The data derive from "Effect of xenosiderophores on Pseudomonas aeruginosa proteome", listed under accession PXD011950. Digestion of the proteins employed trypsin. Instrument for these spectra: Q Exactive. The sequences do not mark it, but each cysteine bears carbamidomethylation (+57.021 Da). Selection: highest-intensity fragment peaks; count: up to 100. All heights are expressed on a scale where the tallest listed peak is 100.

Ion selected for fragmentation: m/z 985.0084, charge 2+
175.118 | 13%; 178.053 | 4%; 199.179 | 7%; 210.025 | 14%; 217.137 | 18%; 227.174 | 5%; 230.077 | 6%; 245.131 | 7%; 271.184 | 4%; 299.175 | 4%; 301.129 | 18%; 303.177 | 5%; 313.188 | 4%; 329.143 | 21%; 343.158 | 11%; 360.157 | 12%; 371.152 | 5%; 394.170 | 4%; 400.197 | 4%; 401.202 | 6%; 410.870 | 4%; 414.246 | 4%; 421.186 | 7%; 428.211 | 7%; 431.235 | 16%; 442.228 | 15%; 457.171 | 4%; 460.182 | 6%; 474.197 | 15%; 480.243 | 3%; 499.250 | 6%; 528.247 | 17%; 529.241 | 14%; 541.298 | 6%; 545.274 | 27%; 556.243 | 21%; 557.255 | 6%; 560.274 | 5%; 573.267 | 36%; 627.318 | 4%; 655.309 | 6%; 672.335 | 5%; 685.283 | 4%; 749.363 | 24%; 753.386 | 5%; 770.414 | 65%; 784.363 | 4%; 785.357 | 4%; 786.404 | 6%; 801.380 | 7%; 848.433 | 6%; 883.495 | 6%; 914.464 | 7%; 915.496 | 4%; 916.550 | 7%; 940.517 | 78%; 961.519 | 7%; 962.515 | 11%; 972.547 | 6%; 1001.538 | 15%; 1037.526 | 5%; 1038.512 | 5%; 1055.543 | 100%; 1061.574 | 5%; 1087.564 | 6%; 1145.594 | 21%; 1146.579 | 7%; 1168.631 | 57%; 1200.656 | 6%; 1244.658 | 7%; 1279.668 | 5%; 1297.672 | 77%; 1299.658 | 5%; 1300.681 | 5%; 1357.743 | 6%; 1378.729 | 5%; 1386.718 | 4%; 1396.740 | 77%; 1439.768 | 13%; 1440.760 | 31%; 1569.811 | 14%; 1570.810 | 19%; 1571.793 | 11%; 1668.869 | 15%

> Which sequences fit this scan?
MLDNVVEIN[+0.9840]GLPLEQQR - 99%

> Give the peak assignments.
1055.543 = y9 | 940.517 = y8 | 1396.740 = y12 | 1297.672 = y11 | 770.414 = y6 | 1168.631 = y10 | 573.267 = b5 | 545.274 = a5 | 556.243 = b5-NH3 | 329.143 = DNV internal | 217.137 = a2 | 431.235 = y3 | 474.197 = b4 | 442.228 = LDNV internal | 175.118 = y1 | 360.157 = b3 | 343.158 = LDN internal | 245.131 = b2 | 914.464 = b8 | 428.211 = DNVV internal | 801.380 = b7 | 883.495 = y7 | 655.309 = b6-NH3 | 499.250 = LEQQ internal | 230.077 = DN internal | 672.335 = b6 | 1038.512 = y9-NH3 | 1279.668 = y11-H2O | 1378.729 = y12-H2O | 303.177 = y2 | 753.386 = y6-NH3 | 560.274 = y4 | 1037.526 = y9-H2O | 457.171 = b4-NH3 | 313.188 = NVV internal

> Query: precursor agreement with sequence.
+1.8 ppm, based on a calculated m/z of 985.0066.

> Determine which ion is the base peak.
The peak at m/z 1055.543 comes from y9, that is, the last 9 residues (NGLPLEQQR), charge 1+.

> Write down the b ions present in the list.
b2, b3, b4, b5, b6, b7 and b8.

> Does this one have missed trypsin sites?
None were missed.